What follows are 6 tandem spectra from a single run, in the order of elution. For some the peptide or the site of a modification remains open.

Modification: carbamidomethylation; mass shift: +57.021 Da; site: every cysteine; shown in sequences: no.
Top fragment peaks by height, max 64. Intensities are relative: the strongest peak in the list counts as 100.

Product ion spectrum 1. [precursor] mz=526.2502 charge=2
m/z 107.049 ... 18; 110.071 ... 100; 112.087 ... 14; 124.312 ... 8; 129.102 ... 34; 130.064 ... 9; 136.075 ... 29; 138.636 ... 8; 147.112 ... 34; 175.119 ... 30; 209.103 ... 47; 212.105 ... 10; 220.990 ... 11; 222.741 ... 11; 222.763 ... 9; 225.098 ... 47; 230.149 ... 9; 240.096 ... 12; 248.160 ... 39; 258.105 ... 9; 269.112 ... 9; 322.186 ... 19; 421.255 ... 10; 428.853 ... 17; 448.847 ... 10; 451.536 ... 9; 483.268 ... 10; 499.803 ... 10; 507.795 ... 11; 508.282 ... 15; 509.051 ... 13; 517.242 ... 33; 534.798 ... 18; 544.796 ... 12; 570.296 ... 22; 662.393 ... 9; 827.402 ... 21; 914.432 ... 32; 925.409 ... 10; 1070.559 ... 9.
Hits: unassigned
Observed mass: 1050.486 Da

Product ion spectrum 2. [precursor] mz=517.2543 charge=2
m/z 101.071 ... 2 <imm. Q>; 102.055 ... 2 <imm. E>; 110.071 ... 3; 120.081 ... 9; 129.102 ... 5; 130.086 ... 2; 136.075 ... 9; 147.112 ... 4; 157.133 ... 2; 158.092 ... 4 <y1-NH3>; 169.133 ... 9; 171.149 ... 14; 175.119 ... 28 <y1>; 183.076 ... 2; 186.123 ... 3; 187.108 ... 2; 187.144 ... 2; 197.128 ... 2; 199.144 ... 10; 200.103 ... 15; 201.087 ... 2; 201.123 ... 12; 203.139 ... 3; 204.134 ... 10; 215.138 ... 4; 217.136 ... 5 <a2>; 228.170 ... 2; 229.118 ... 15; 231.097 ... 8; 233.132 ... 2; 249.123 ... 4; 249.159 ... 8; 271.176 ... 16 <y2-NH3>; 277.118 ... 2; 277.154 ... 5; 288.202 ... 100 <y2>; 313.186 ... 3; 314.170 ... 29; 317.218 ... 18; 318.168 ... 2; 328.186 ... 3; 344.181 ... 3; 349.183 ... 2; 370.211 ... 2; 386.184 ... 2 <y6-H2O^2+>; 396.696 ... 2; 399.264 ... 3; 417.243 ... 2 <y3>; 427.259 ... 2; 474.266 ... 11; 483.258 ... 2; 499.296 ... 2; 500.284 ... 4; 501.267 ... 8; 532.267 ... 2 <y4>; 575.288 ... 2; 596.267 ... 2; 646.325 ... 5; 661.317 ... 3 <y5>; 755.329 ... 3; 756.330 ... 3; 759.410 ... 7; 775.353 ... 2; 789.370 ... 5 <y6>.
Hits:
1. LMQEDEIR	0.90
Mods: none
Elemental formula: C42H72N12O16S
Error: +2.9 ppm
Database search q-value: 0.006
Observed mass: 1032.494 Da

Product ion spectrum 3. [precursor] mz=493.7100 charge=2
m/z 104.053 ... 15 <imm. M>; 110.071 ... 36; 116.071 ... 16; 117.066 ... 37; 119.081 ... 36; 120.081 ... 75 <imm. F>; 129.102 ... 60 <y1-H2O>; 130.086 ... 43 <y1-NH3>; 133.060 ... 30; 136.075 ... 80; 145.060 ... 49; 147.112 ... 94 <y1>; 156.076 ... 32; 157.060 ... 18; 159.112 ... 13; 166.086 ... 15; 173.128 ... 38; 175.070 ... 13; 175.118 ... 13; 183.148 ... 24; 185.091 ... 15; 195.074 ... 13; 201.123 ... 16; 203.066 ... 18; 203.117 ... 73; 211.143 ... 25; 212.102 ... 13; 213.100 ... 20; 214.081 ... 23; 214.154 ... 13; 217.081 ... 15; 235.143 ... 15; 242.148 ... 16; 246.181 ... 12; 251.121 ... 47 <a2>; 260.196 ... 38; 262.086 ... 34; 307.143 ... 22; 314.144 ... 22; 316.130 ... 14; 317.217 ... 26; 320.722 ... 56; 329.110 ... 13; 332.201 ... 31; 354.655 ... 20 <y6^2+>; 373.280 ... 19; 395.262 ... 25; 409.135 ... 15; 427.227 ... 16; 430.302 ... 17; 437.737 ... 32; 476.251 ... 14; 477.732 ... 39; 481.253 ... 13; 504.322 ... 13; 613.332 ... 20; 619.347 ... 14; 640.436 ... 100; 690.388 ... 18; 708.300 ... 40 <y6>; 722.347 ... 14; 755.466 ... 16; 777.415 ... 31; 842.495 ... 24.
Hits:
1. FMPSMMDK	0.30
Observed mass: 985.405 Da

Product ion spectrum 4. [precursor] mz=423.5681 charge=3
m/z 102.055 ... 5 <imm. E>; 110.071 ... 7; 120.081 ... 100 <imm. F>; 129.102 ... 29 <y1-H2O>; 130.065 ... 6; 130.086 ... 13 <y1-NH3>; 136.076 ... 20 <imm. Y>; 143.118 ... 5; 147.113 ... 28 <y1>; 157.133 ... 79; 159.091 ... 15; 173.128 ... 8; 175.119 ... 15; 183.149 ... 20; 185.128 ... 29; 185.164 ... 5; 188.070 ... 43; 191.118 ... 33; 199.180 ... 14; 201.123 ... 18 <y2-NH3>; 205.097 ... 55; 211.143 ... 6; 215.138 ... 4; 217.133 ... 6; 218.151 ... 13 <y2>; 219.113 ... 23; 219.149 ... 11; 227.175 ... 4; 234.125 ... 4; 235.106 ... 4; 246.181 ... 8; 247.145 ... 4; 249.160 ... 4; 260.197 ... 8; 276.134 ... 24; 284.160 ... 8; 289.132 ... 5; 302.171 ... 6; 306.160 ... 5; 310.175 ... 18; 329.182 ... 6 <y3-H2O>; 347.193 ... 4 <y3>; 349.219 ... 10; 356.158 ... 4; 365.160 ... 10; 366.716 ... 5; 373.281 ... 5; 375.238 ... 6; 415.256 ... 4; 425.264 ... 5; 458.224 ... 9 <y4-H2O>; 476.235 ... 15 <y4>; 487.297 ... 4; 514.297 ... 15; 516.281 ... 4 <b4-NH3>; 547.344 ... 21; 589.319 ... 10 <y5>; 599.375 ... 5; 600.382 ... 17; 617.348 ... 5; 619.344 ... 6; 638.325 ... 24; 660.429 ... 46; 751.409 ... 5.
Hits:
1. KYLQFLEEAK	0.95
Mods: none
Elemental formula: C60H93N13O17
Error: +1.0 ppm
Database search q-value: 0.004
Observed mass: 1267.682 Da

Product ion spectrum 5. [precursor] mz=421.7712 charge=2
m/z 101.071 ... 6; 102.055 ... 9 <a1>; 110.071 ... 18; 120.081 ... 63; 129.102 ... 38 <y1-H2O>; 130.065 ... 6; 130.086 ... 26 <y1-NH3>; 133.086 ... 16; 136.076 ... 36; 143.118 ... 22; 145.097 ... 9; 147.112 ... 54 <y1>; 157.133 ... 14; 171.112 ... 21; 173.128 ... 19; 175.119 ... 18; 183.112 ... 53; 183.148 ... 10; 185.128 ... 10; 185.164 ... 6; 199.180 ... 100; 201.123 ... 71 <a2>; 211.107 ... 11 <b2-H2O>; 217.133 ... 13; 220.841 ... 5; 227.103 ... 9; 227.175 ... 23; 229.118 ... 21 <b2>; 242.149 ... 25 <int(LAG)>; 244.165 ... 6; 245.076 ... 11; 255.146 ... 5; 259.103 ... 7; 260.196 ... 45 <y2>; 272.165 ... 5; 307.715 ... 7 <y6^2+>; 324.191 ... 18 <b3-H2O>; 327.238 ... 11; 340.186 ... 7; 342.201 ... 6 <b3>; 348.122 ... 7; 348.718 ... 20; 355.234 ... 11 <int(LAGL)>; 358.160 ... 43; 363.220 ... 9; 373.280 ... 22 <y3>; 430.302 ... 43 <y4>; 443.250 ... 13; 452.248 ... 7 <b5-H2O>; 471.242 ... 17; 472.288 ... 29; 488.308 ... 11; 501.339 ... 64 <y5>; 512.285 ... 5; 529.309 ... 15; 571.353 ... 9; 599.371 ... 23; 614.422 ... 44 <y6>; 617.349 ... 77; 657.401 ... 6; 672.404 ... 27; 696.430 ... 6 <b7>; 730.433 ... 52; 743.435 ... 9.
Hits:
1. EVLAGLLK	0.90
Mods: none
Elemental formula: C39H71N9O11
Error: +0.6 ppm
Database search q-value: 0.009
Observed mass: 841.528 Da
Looks chimeric with: VATVSLPR, charge 2, m/z 421.76; its peaks: 171.112 = b2, 175.119 = y1, 472.288 = y4, 571.353 = y5, 672.404 = y6, 743.435 = y7

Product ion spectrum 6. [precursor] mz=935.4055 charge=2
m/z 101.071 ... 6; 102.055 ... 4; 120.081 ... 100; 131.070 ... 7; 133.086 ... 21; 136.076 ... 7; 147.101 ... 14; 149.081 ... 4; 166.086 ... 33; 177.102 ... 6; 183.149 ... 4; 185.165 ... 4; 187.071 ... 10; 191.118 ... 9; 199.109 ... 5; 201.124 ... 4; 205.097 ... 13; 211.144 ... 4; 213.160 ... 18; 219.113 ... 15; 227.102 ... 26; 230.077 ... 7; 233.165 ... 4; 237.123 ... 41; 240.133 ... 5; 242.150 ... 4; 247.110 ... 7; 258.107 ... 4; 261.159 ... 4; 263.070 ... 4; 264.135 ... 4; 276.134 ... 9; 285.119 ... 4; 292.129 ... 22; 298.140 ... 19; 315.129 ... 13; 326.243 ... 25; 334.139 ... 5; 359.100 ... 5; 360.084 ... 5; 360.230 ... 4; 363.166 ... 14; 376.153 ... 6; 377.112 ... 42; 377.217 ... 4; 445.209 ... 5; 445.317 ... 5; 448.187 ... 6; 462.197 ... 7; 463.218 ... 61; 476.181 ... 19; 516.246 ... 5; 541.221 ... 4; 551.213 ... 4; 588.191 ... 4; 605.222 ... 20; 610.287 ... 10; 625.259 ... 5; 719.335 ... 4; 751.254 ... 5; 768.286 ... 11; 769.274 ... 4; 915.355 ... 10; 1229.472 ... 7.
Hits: no reliable match
Observed mass: 1868.796 Da

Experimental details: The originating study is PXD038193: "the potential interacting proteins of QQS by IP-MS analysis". The specimen is from Arabidopsis thaliana. The study looks for proteins that interact with QQS in Arabidopsis anthers at flower stages 12-15. Anthers from plants overexpressing tagged QQS (35S:QQS-Flag or 35S:QQS-GFP) and from wild type were immunoprecipitated with anti-FLAG or anti-GFP and analysed by MS. Wild type serves as the background control for each tag. Enzymatic digestion was performed using trypsin. Which instrument and fragmentation? LTQ and HCD.